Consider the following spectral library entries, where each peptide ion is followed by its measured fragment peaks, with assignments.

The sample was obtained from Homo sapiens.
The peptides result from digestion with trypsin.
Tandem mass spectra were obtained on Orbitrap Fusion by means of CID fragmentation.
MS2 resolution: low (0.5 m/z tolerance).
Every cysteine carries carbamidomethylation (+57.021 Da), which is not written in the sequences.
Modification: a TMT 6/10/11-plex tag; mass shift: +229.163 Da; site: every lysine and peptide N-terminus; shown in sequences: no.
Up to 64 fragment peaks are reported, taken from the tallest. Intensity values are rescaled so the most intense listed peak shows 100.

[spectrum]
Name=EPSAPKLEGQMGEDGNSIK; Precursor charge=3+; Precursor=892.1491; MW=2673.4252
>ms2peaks
(331.4;8)
(359.2;18) "b1"
(376.3;10) "y1"
(576.4;7) "y3"
(580.0;7)
(591.2;8) "b7(2+)"
(594.1;17)
(596.4;7)
(614.2;7) "b4"
(656.2;35) "b8(2+)"
(661.5;11)
(675.8;33) "b9-H2O(2+) or b9-NH3(2+)"
(734.5;7)
(747.3;42) "y5"
(748.2;22)
(749.1;23)
(773.3;16)
(781.8;36)
(800.1;7)
(814.1;17) "b11(2+)"
(823.8;7)
(826.6;8)
(839.3;11)
(840.3;8)
(843.9;6)
(856.5;11)
(858.9;8)
(860.4;35)
(862.0;14)
(863.0;8)
(864.1;8)
(865.2;13)
(866.0;13)
(867.8;7)
(870.6;13)
(871.5;11)
(874.4;47)
(876.1;7)
(876.9;7)
(880.6;25)
(883.5;68)
(956.3;9)
(964.2;33) "b14(2+)"
(965.0;54)
(1030.6;7)
(1031.3;21) "y15(2+) or y8-NH3"
(1048.1;10)
(1049.2;7)
(1050.3;15) "b16(2+)"
(1113.3;9)
(1141.0;8) "b18-H2O(2+)"
(1149.6;15)
(1150.3;10) "b18(2+)"
(1158.8;100) "y18(2+)"
(1179.4;7) "y9"
(1223.4;19)
(1250.2;7)
(1251.1;11)
(1259.3;68)
(1260.7;22)
(1324.5;9)
(1325.5;12)
(1364.6;11) "y11"
(1365.5;9) "y11 M+1"
ID confidence: 99%

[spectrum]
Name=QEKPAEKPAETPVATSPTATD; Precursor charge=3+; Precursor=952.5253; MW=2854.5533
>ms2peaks
(486.3;6) "y5-H2O"
(504.3;19) "y5"
(571.4;5) "b6(2+)"
(591.3;5) "y6"
(698.6;9) "b13(3+)"
(721.8;8)
(722.5;6)
(741.1;5)
(750.0;36) "b7(2+)"
(755.8;19) "b15(3+)"
(763.2;3) "y8"
(770.3;3)
(772.8;16)
(778.8;40)
(784.8;39)
(811.1;3)
(834.2;5)
(836.2;7)
(838.8;5)
(841.4;3)
(844.9;52)
(850.8;46) "b18(3+)"
(859.8;7)
(862.5;5) "y9"
(865.5;7)
(868.5;51)
(869.8;4)
(874.5;36) "b19(3+)"
(893.0;7)
(893.7;6)
(896.3;3)
(898.6;43) "b10(2+)"
(902.1;18)
(908.0;53)
(908.9;5)
(914.1;5)
(920.5;6)
(921.7;3)
(927.0;9)
(931.4;5)
(934.6;14)
(940.3;15) "b11-H2O(2+)"
(1033.2;5)
(1047.1;53) "b13(2+)"
(1060.4;4) "y11"
(1082.7;52) "b14(2+)"
(1111.0;9)
(1124.1;21) "b15-H2O(2+)"
(1132.2;3)
(1133.0;46) "b15(2+)"
(1154.3;5)
(1158.8;15)
(1162.3;3)
(1163.0;4)
(1167.5;57)
(1175.8;4)
(1176.8;100) "b16(2+)"
(1266.7;3)
(1275.4;6)
(1276.0;4)
(1311.2;13) "b19(2+)"
(1349.8;4)
(1350.9;4)
(1357.5;4)
ID confidence: 99%